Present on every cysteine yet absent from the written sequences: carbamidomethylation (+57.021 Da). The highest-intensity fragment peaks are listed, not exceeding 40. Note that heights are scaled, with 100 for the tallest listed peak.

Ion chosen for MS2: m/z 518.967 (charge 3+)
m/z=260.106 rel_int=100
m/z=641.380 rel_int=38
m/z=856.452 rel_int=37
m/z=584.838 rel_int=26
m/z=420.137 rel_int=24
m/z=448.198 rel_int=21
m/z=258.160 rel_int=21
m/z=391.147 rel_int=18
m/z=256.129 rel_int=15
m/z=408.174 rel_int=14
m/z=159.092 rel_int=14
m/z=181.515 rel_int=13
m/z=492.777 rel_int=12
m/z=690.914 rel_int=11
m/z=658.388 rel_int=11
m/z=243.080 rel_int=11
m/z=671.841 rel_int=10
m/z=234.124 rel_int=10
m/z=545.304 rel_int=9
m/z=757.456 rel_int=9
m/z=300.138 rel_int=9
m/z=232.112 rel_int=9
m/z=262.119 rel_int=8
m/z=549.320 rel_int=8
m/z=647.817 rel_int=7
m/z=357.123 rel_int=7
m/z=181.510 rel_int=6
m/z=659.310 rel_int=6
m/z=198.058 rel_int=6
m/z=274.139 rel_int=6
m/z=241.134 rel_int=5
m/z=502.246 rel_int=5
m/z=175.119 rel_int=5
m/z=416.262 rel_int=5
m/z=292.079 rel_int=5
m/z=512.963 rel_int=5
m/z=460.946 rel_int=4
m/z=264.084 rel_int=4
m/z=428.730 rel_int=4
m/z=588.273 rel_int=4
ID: SSVLALKPVDEAGLR (prob. 99%)
PTMs: none; Monoisotopic mass: 1553.8777 Da; Cleavages seen: 9 of 14; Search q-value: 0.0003; Protein match: AAA+ ATPase domain-containing protein (CHLRE_06g265950v5, A0A2K3DN16); Position in protein: 946-960; Protein's organism: Chlamydomonas reinhardtii; Neutral mass: 1553.879 Da; Order not fixed by the main ion series: P8-D10, A12-L14
Peak annotations: 175.119 -> y1 | 256.129 -> b3-H2O | 274.139 -> b3 | 416.262 -> y4 | 428.730 -> y8²⁺ | 460.946 -> y13³⁺ | 492.777 -> y9²⁺ | 512.963 -> prec-H2O³⁺ | 545.304 -> y5 | 549.320 -> y10²⁺ | 584.838 -> y11²⁺ | 641.380 -> y12²⁺ | 690.914 -> y13²⁺ | 856.452 -> y8

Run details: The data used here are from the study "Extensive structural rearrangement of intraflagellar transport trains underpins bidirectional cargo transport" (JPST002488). The material is from Chlamydomonas reinhardtii. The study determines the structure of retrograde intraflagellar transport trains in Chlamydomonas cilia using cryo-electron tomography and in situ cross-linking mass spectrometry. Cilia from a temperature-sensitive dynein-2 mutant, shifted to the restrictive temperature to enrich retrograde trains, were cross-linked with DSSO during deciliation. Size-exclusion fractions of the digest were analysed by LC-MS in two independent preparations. Sample details: strain: CC-4422 (dhc1b-3, mt+); genotype: dhc1b-3 temperature-sensitive dynein-2 heavy chain mutant; material: cilia; treatment: 34 °C for 10 hours, in situ DSSO cross-linking; medium: Tris-acetate-phosphate (TAP); extract: DSSO cross-linked peptides, size exclusion chromatography fraction; fraction: SEC B12. The proteins underwent trypsin digestion. The measurements were made on Orbitrap Eclipse.